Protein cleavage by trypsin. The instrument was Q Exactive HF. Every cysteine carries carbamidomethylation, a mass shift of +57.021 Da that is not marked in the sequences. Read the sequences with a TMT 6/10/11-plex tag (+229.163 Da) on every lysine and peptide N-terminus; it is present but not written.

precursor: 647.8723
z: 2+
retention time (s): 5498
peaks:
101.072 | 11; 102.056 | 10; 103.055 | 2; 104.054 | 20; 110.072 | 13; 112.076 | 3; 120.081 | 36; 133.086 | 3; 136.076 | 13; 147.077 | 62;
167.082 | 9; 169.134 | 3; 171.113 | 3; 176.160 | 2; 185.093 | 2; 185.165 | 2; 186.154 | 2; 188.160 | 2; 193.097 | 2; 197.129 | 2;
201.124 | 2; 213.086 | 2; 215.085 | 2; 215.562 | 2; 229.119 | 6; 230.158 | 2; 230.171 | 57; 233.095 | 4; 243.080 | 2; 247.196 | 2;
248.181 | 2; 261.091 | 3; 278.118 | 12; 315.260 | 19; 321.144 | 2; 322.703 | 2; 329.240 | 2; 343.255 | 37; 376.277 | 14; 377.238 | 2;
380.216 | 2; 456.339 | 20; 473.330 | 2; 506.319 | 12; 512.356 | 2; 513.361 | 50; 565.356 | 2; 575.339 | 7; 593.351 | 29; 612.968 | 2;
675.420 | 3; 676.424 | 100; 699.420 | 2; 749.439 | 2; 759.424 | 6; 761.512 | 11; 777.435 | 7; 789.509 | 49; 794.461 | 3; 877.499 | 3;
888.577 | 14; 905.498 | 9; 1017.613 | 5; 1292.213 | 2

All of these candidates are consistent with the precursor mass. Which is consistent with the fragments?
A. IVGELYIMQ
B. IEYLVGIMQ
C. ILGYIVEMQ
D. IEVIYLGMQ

Option C. Per candidate, the matched b and y ions number 4 for A, 4 for B, 9 for C and 4 for D.

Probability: 99%
Fragment matches:
b4	676.424
y1	147.077
cleaved tag	230.171
b3	513.361
b5	789.509
b1	343.255
b2	456.339
immonium M	104.054
a1	315.260
b6	888.577
immonium Y	136.076
y2	278.118
immonium Q	101.072
a5	761.512
immonium E	102.056
int VE	229.119
b7	1017.613
y2-NH3	261.091
int LG	171.113
int VE-CO	201.124